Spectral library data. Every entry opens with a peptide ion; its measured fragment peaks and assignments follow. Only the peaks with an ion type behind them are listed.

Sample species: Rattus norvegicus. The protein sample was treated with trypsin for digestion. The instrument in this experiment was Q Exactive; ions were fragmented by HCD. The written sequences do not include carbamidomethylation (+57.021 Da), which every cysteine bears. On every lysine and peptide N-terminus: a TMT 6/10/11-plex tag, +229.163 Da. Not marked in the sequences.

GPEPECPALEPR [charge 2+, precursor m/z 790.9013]
pic 112.087 / 48 = immonium R-17
pic 133.043 / 37 = immonium C(cam)
pic 169.097 / 32 = internal PA
pic 175.119 / 266 = y1
pic 199.108 / 33 = internal PE-28
pic 227.103 / 26 = internal PE
pic 230.170 / 445 = whole tag
pic 255.145 / 229 = y2-17
pic 259.196 / 85 = a1
pic 272.172 / 999 = y2
pic 287.191 / 180 = b1
pic 387.134 / 26 = internal PEC
pic 485.292 / 103 = a3
pic 513.286 / 374 = b3
pic 682.388 / 107 = y6
pic 711.385 / 37 = a5
pic 739.382 / 202 = b5
pic 842.419 / 151 = y7
pic 871.420 / 85 = a6
pic 899.412 / 197 = b6
pic 1039.506 / 48 = a8
pic 1067.500 / 136 = b8
pic 1068.511 / 374 = y9
pic 1180.586 / 89 = b9
pic 1281.635 / 33 = a10
pic 1294.610 / 169 = y11
pic 1309.629 / 209 = b10
Conf.: 0.99

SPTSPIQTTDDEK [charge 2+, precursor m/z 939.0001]
pic 230.170 / 999 = whole tag
pic 289.207 / 267 = a1
pic 317.202 / 656 = b1
pic 339.203 / 28 = internal PIQ
pic 376.275 / 264 = y1
pic 487.309 / 77 = a3
pic 505.318 / 433 = y2
pic 515.303 / 157 = b3
pic 574.337 / 133 = a4
pic 584.326 / 71 = b4-18
pic 602.335 / 370 = b4
pic 620.344 / 344 = y3
pic 638.337 / 25 = y9(2+)
pic 735.373 / 92 = y4
pic 784.478 / 72 = a6
pic 812.471 / 102 = b6
pic 836.419 / 167 = y5
pic 929.992 / 163 = prec-18(2+)
pic 1041.577 / 34 = b8
pic 1047.510 / 37 = y7-18
pic 1048.505 / 88 = y7-17
pic 1065.525 / 179 = y7
pic 1178.605 / 49 = y8
pic 1257.658 / 109 = b10
pic 1275.660 / 360 = y9
pic 1354.678 / 24 = b11-18
pic 1362.695 / 77 = y10
pic 1372.670 / 123 = b11
pic 1501.726 / 29 = b12
pic 1542.780 / 23 = y12-18
pic 1560.793 / 186 = y12
Conf.: 0.99

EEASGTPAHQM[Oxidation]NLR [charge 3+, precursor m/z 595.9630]
pic 110.072 / 999 = immonium H
pic 141.102 / 89 = internal PA-28
pic 158.092 / 55 = y1-17
pic 169.097 / 64 = internal PA
pic 175.119 / 204 = y1
pic 230.170 / 112 = whole tag
pic 266.125 / 95 = internal HQ
pic 288.203 / 59 = y2
pic 306.156 / 49 = internal PAH
pic 331.218 / 65 = a1
pic 359.213 / 102 = b1
pic 375.704 / 389 = y6-64(2+)
pic 402.246 / 70 = y3
pic 407.703 / 234 = y6(2+)
pic 411.222 / 48 = y7-64(2+)
pic 443.220 / 49 = y7(2+)
pic 459.749 / 137 = y8-64(2+)
pic 460.259 / 67 = a2
pic 485.283 / 283 = y4-64
pic 488.255 / 243 = b2
pic 491.748 / 90 = y8(2+)
pic 531.297 / 40 = a3
pic 541.278 / 38 = b3-18
pic 549.280 / 46 = y4
pic 555.273 / 50 = b9(2+)
pic 559.293 / 295 = b3
pic 574.630 / 134 = prec-64(3+)
pic 613.341 / 536 = y5-64
pic 618.326 / 53 = a4
pic 619.303 / 50 = b10(2+)
pic 628.313 / 64 = b4-18
pic 646.325 / 242 = b4
pic 677.339 / 141 = y5
pic 685.333 / 46 = b5-18
pic 703.345 / 515 = b5
pic 750.400 / 372 = y6-64
pic 776.398 / 260 = a6
pic 786.383 / 254 = b6-18
pic 804.393 / 512 = b6
pic 814.399 / 86 = y6
pic 821.439 / 188 = y7-64
pic 883.433 / 64 = b7-18
pic 885.435 / 52 = y7
pic 901.449 / 56 = b7
pic 918.489 / 354 = y8-64
pic 944.489 / 72 = a8
pic 972.482 / 235 = b8
pic 982.485 / 65 = y8
Conf.: 0.99

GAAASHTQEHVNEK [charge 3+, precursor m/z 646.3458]
pic 110.072 / 863 = immonium H
pic 209.139 / 112 = internal HV-28
pic 230.170 / 426 = whole tag
pic 237.134 / 149 = internal HV
pic 267.108 / 58 = internal EH
pic 353.696 / 165 = b6-18(2+)
pic 358.228 / 90 = b2
pic 362.700 / 266 = b6(2+)
pic 376.275 / 271 = y1
pic 404.218 / 312 = b7-18(2+)
pic 413.224 / 281 = b7(2+)
pic 428.248 / 192 = y5(2+)
pic 429.266 / 134 = b3
pic 468.248 / 258 = b8-18(2+)
pic 477.253 / 224 = b8(2+)
pic 487.307 / 57 = y2-18
pic 496.215 / 54 = internal HTQE
pic 500.303 / 252 = b4
pic 505.317 / 186 = y2
pic 532.768 / 101 = b9-18(2+)
pic 541.775 / 526 = b9(2+)
pic 547.792 / 56 = y7-18(2+)
pic 559.338 / 79 = a5
pic 569.323 / 68 = b5-18
pic 587.336 / 547 = b5
pic 601.298 / 84 = b10-18(2+)
pic 602.333 / 60 = y3-17
pic 607.320 / 57 = y8(2+)
pic 610.304 / 345 = b10(2+)
pic 619.361 / 999 = y3
pic 640.343 / 178 = prec-18(3+)
pic 659.835 / 50 = b11(2+)
pic 696.398 / 120 = a6
pic 716.859 / 63 = b12(2+)
pic 718.429 / 525 = y4
pic 724.393 / 172 = b6
pic 807.428 / 55 = b7-18
pic 825.440 / 65 = b7
pic 855.488 / 298 = y5
pic 953.494 / 70 = b8
pic 984.530 / 104 = y6
pic 1082.541 / 163 = b9
pic 1112.582 / 67 = y7
Conf.: 0.99

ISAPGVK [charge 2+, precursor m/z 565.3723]
pic 155.082 / 23 = internal PG
pic 230.170 / 999 = whole tag
pic 254.149 / 22 = internal PGV
pic 315.212 / 24 = y4(2+)
pic 315.259 / 304 = a1
pic 343.254 / 333 = b1
pic 376.275 / 374 = y1
pic 402.291 / 41 = a2
pic 412.275 / 35 = b2-18
pic 430.286 / 346 = b2
pic 473.328 / 162 = a3
pic 475.344 / 64 = y2
pic 483.312 / 71 = b3-18
pic 501.323 / 363 = b3
pic 532.366 / 74 = y3
pic 556.366 / 39 = prec-18(2+)
pic 598.376 / 18 = b4
pic 629.418 / 959 = y4
pic 655.398 / 78 = b5
pic 700.455 / 174 = y5
pic 726.469 / 63 = a6
pic 754.466 / 85 = b6
pic 787.487 / 351 = y6
Conf.: 0.99